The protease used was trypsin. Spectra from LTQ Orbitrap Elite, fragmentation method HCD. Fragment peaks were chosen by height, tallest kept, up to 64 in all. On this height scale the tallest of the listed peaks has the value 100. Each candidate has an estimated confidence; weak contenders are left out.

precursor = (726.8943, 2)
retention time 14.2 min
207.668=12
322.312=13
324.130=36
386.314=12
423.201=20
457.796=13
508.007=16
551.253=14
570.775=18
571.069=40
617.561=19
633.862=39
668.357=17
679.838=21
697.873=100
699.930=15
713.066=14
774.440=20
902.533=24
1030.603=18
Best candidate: ADHVQKGEITVGAK
Assignment confidence: highly likely, 90%
Could also be: -
Mods: none
Molecular formula: C62H105N19O21
Calculated monoisotopic mass: 1451.7732 Da
Explained intensity: 35%
Observed mass: 1451.774 Da
Peak identities: {"633.862": "y12^2", "324.130": "b3", "902.533": "y9", "423.201": "b4", "774.440": "y8", "1030.603": "y10", "551.253": "b5"}